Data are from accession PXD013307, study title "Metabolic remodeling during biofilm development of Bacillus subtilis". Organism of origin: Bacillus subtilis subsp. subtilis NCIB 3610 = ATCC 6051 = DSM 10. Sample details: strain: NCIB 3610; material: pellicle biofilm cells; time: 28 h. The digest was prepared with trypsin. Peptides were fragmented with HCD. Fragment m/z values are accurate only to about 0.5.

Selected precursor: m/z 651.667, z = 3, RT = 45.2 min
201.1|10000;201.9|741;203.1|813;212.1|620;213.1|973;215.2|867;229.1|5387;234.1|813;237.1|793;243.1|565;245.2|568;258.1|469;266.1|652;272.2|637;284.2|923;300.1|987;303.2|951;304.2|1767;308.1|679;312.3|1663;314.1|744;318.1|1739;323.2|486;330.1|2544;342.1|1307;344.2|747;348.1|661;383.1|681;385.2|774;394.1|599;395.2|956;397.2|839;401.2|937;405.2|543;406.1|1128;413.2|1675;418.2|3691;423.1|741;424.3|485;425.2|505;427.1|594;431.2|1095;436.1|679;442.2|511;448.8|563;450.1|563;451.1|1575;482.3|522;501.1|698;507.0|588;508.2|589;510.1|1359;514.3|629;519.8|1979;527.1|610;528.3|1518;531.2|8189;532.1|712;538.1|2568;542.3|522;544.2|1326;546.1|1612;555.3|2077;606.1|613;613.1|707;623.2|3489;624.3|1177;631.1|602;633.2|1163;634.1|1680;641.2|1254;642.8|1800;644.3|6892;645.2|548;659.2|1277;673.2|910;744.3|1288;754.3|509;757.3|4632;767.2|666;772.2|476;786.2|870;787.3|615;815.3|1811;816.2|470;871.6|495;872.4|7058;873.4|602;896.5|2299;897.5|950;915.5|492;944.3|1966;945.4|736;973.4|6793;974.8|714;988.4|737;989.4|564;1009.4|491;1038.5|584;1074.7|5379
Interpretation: KLAEIPDEIEAAEFYSK (99%)
Elemental formula: C89H137N19O30 | Monoisotopic mass: 1951.9779 Da | Matched intensity: 13% | Backbone bonds with an ion: 11 of 16 | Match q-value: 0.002 | Organism: Bacillus subtilis | Order not fixed by the main ion series: K1-E4, P6-D7, S16-K17
Fragment assignments:
m/z 234.1: y2
m/z 397.2: y3
m/z 425.2: b4-NH3
m/z 442.2: b4
m/z 448.8: b8++
m/z 544.2: y4
m/z 555.3: b5
m/z 641.2: b12++
m/z 673.2: y5
m/z 744.3: y6
m/z 767.2: b7
m/z 815.3: y7
m/z 816.2: y7 13C
m/z 896.5: b8
m/z 897.5: b8 13C
m/z 944.3: y8
m/z 945.4: y8 13C
m/z 1009.4: b9